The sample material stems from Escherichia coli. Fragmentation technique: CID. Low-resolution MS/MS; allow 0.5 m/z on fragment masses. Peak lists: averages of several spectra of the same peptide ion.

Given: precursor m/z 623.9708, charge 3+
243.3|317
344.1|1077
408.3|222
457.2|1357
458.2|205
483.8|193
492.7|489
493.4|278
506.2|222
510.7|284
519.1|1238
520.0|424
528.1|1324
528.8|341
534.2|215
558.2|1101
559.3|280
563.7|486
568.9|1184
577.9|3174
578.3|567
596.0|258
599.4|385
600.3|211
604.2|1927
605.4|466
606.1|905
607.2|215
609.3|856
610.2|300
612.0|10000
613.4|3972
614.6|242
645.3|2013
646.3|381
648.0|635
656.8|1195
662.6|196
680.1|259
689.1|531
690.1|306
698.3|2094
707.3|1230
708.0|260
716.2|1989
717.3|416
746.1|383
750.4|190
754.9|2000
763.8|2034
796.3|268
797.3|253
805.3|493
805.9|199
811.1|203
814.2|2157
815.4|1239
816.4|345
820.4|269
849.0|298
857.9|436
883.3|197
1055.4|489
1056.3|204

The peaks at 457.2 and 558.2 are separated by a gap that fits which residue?
Delta = 101.0; match: threonine (T) (residue mass 101.0).

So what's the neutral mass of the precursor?
1868.891 Da, i.e. (m/z − 1.00728) × 3.

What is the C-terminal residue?
Histidine [H].

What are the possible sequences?
THAPVDFDTAVASTITSH, near certain

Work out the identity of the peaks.
| m/z | ion |
|---|---|
| 344.1 | y3 |
| 457.2 | y4 |
| 458.2 | y4 isotope |
| 492.7 | b9 2+ |
| 506.2 | b5 |
| 519.1 | b10-H2O 2+ |
| 528.1 | b10 2+ |
| 558.2 | y5 |
| 559.3 | y5 isotope |
| 568.9 | b11-H2O 2+ |
| 577.9 | b11 2+ |
| 604.2 | b12-H2O 2+ or b6-NH3 |
| 613.4 | b12 2+ |
| 645.3 | y6 |
| 646.3 | y6 isotope |
| 656.8 | b13 2+ |
| 698.3 | y7-H2O or b14-H2O 2+ |
| 707.3 | b14 2+ |
| 716.2 | y7 |
| 717.3 | y7 isotope |
| 754.9 | b15-H2O 2+ |
| 763.8 | b15 2+ |
| 814.2 | b16 2+ |
| 815.4 | y8 |
| 857.9 | b17 2+ |
| 883.3 | b8 |
| 1055.4 | b10 |
| 1056.3 | b10 isotope |

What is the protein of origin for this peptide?
Formate acetyltransferase 1 (pflB, P09373), residues 68 to 85.